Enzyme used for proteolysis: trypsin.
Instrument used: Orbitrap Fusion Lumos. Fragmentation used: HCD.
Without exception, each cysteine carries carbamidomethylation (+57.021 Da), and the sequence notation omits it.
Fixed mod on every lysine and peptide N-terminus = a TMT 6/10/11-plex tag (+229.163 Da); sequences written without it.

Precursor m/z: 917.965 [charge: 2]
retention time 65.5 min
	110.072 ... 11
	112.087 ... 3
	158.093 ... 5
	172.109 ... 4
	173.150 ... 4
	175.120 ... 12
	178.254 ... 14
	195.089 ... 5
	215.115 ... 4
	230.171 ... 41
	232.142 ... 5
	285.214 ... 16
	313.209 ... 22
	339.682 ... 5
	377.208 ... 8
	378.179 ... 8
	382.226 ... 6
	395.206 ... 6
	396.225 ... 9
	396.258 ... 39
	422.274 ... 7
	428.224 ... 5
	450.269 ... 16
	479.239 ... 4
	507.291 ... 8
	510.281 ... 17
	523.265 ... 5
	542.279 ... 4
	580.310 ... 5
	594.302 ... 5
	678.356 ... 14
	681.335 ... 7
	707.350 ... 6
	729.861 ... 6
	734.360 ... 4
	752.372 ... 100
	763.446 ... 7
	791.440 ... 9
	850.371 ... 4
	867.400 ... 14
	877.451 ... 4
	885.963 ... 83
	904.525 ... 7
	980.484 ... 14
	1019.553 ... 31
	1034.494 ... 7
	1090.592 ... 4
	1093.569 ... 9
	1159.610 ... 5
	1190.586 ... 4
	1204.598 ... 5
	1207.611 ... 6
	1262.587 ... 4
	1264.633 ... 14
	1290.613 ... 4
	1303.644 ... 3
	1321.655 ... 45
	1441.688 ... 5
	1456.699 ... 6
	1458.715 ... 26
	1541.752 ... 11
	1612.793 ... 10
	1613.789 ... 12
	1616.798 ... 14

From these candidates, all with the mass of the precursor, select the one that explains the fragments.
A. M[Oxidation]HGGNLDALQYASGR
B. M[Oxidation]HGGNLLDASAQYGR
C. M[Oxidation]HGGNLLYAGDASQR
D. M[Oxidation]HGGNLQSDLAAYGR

Candidate B, M[Oxidation]HGGNLLDASAQYGR.

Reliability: 0.99
Fragment assignments:
  752.372 y7
  885.963 precursor-CH4SO 2+
  1321.655 y13
  230.171 whole tag
  1019.553 b8-CH4SO
  1458.715 y14
  450.269 b2-CH4SO
  678.356 b5-CH4SO
  1264.633 y12
  980.484 y9
  867.400 y8
  175.120 y1
  110.072 imm(H)
  1093.569 y10
  791.440 b6-CH4SO
  507.291 b3-CH4SO
  377.208 b1
  378.179 y3-NH3
  904.525 b7-CH4SO
  681.335 y6
  395.206 y3
  1207.611 y11
  729.861 y14 2+
  594.302 y5
  195.089 int(HG)
  523.265 y4
  232.142 y2
  158.093 y1-NH3
  1441.688 y14-NH3
  1090.592 b9-CH4SO
  734.360 y7-H2O
  542.279 b8 2+
  850.371 y8-NH3
  1190.586 y11-NH3
  215.115 y2-NH3
  112.087 imm(R-NH3)
  1303.644 y13-H2O